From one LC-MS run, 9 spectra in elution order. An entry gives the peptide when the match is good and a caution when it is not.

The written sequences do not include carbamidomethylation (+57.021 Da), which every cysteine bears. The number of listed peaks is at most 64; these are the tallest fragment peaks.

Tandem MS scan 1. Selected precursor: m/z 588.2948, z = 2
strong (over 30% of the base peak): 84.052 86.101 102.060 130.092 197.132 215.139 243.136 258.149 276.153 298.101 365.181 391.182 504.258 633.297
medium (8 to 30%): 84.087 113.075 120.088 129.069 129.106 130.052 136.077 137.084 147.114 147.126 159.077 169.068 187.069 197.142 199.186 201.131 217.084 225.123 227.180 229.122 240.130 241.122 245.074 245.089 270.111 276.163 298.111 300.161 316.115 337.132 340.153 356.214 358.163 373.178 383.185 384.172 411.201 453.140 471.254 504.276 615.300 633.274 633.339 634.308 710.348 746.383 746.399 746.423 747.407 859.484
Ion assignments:
y1 147.114
a2 159.077
b2 187.069
y2-H2O 258.149
y2 276.153
b3-H2O 298.101
b3 316.115
int EID-H2O 340.153
int EIL 356.214
int EID 358.163
y6-NH3++ 365.181
y3-H2O 373.178
y3 391.182
b4-H2O 411.201
y4 504.258
y5-H2O 615.300
y5 633.297
y5 isotope 634.308
y6 746.399
y6 isotope 747.407
y7 859.484
First choice: EGEILEIDEK as its M+1 isotope (prob. 0.99)

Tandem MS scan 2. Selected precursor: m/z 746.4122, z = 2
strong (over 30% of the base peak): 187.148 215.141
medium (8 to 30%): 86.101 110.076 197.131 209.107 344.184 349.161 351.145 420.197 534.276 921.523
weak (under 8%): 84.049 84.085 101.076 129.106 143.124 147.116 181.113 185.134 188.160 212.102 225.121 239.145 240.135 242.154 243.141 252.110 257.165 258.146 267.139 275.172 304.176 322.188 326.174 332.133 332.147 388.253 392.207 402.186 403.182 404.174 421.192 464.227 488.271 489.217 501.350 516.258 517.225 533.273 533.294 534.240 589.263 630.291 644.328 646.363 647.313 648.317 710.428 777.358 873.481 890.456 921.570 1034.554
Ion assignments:
y1-H2O 129.106
y1 147.116
int HA-CO 181.113
int AI 185.134
a2 187.148
b2-H2O 197.131
int HA 209.107
int NP 212.102
b2 215.141
int LQ 242.154
y2-H2O 257.165
y2-NH3 258.146
y2 275.172
int HAI 322.188
b3-H2O 326.174
b3 344.184
y3 388.253
int PN(+0.98)HA 421.192
y4 501.350
int PN(+0.98)HAI 534.276
y8 921.523
First choice: TLELNPN(+0.98)HAILQK (prob. 0.55); or TLELNPNHAILQK as its M+1 isotope (prob. 0.15)

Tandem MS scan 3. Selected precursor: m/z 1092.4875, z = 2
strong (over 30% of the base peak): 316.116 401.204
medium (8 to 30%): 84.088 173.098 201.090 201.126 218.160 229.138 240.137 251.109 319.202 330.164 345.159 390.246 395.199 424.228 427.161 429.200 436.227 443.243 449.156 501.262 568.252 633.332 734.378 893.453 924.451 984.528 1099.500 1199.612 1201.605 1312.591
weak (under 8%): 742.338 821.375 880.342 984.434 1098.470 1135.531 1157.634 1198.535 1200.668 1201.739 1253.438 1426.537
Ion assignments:
a2 173.098
b2 201.090
y2-NH3 201.126
y2 218.160
int YS 251.109
b3 316.116
y3 319.202
y4 390.246
a4 401.204
b4 429.200
y5-NH3 501.262
y6 633.332
y7 734.378
y10 1099.500
y11 1198.535
First choice: AEDLITNNDVDYSTN(+0.98)QATAK (prob. 0.55); or AEDLITNNDVDYSTNQ(+0.98)ATAK (prob. 0.40)

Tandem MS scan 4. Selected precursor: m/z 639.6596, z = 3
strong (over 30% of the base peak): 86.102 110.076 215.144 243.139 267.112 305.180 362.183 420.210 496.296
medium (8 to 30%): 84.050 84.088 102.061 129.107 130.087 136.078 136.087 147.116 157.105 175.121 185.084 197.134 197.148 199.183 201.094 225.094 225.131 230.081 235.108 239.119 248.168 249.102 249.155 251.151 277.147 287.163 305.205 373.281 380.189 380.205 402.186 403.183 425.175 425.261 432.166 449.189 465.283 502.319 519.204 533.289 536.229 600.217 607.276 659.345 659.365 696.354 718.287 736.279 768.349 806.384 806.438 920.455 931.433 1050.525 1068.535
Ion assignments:
y1-NH3 130.087
Y immonium 136.078
y1 147.116
a2 215.144
b2-H2O 225.131
b2 243.139
y2 248.168
y3-H2O 287.163
y3 305.180
y4-H2O 402.186
y4-NH3 403.183
y4 420.210
y5 533.289
y6 696.354
y10-H2O 1050.525
y10 1068.535
First choice: ELLQNNHSTALYLN(+0.98)GTK (prob. 0.99)

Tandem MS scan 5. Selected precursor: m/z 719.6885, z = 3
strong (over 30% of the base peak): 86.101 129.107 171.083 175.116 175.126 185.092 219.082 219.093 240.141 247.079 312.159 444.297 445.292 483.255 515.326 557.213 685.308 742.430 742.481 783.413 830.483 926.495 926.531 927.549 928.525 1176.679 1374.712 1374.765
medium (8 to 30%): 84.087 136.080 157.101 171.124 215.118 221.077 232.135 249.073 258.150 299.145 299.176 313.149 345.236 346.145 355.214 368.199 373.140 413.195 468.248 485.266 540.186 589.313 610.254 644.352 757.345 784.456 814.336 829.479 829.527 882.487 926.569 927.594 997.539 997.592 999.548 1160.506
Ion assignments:
y1 175.116
y2-NH3 215.118
a2 219.082
y2 232.135
b2 247.079
int NLA 299.176
int PSQ 313.149
y3 345.236
b3 346.145
int QED 373.140
y4 444.297
int PSNLA 483.255
y5 515.326
y7 742.481
y8 829.479
y8 isotope 830.483
y9 926.531
y9 isotope 927.549
y10 997.592
First choice: DMVEKPSQEDAPSNLAVIGR as its M+1 isotope (prob. 0.50); or DMVEKPSQ(+0.98)EDAPSNLAVIGR (prob. 0.30)

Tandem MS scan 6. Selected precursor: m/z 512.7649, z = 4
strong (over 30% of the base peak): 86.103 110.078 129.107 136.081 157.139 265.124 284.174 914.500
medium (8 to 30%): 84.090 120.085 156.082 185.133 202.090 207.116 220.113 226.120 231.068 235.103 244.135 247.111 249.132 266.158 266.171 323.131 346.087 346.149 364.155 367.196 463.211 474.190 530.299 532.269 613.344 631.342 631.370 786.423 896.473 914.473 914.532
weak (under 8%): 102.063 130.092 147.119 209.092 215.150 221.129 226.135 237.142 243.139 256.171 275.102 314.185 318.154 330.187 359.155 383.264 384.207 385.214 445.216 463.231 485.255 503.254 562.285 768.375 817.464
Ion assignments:
y1-NH3 130.092
y1 147.119
a2 157.139
b2 185.133
y2 284.174
b3 314.185
int EYA-H2O 346.149
int EYA 364.155
int FVH 384.207
int PSVT 385.214
int TFVH 485.255
y4 530.299
y5-H2O 613.344
int PSVTFV 631.342
y5 631.370
y7 817.464
y8-H2O 896.473
y8 914.500
First choice: AIEYAIDNDKPSVTFVHK as its M+1 isotope (prob. 0.60); or AIEYAIDN(+0.98)DKPSVTFVHK (prob. 0.25)

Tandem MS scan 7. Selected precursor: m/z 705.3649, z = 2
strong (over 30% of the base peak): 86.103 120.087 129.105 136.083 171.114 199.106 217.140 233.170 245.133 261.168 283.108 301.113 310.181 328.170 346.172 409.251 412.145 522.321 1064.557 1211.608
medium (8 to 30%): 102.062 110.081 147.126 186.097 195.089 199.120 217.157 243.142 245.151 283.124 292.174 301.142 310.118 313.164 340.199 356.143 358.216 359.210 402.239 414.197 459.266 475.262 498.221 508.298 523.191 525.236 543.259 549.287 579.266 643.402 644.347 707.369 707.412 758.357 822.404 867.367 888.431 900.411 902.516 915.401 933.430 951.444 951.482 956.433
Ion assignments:
y1-H2O 129.105
a2 171.114
b2 199.106
int N(+0.98)GQ 301.113
y2 310.181
b3-H2O 328.170
b3 346.172
int PFL 358.216
y3 409.251
int N(+0.98)GQL 414.197
b4 459.266
y4 522.321
y6 707.412
y7 822.404
b8 888.431
y8-H2O 933.430
y8 951.482
y9 1064.557
y10 1211.608
First choice: TPFLEN(+0.98)GQLVYK (prob. 0.98)

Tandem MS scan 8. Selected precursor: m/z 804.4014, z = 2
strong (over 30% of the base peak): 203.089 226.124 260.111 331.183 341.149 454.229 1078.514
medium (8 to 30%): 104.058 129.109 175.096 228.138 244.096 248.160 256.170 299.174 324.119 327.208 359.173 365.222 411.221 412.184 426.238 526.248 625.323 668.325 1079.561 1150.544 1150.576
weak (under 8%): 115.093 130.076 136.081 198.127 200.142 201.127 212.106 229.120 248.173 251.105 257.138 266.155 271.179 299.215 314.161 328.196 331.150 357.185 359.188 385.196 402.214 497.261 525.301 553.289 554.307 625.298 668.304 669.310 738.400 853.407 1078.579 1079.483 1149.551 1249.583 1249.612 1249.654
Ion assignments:
a2 175.096
b2 203.089
y2 248.160
b3 260.111
a4 331.183
b4-H2O 341.149
b4 359.173
y3 411.221
int APQD 412.184
int PQDI 454.229
y4 526.248
int PQDIV 553.289
y5 625.323
int PQDIVD 668.325
y6 738.400
y7 853.407
y9 1078.514
y10 1149.551
y10 isotope 1150.544
First choice: MAGVVAPQDIVDYTK as its M+1 isotope (prob. 0.40); or MAGVVAPQ(+0.98)DIVDYTK (prob. 0.30)

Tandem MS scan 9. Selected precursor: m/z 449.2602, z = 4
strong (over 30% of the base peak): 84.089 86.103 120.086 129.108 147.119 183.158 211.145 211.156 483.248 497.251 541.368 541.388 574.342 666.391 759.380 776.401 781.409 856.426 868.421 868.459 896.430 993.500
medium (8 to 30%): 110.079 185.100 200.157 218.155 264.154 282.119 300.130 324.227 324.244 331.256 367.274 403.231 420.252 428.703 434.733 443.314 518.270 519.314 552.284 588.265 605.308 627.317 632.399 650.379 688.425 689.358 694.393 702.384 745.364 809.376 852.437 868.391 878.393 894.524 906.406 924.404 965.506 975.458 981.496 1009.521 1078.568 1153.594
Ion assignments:
y2 218.155
b3-H2O 282.119
b3 300.130
y14++++ 403.231
b8++ 428.703
b9++ 497.251
y5 541.368
b11++ 627.317
y6 688.425
b6 702.384
b7-H2O 781.409
b8 856.426
a9 965.506
b9-H2O 975.458
b9 993.500
First choice: PSDFVRPGHIFPLIAK (prob. 0.75)

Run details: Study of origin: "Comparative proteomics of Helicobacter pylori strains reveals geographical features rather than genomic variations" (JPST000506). The sample: organism: Helicobacter pylori. Peptides were generated by digestion with trypsin.